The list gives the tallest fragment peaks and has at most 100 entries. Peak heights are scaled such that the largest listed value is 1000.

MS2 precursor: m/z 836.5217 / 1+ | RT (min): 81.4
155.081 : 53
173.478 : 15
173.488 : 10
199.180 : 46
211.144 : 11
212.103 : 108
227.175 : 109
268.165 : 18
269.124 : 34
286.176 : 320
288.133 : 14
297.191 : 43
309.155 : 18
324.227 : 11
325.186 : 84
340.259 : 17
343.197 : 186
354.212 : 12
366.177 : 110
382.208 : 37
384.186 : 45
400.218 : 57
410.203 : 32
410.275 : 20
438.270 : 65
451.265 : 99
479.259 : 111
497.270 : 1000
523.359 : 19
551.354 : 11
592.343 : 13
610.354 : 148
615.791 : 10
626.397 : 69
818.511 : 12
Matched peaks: 286.18: y3, 343.20: y4, 400.22: y5, 497.27: y6, 610.35: y7, 227.18: b2, 340.26: b3, 551.35: b6, 268.17: y3-18, 325.19: y4-18, 199.18: a2, 523.36: a6, 818.51: precursor-18, 155.08: int(PG), 211.14: int(LP), 212.10: int(PGG), 269.12: int(GGPG), 309.16: int(PGGP), 324.23: int(LLP), 366.18: int(PGGPG)
Top hit: ILLPGGPGL
Probability correct: 99%
PTMs: none | Formula: C40H69N9O10 | Calculated mass: 835.5167 Da | Error: -2.8 ppm | Matched intensity: 80% | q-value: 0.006 | Neutral mass: 835.514 Da | Residues whose order the peaks leave open: P7-L9

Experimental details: Sample from Homo sapiens. Sample conditions: run type: fraction series; strain: SK-N-MC expressing HLA-A*02:01; material: cells; health: Ewing sarcoma; treatment: untreated; extract: HLA class I peptides (bb7.2 immunoprecipitation); fraction: 4. No protease step here; the peptides were measured undigested. Mass spectrometer: Orbitrap Fusion.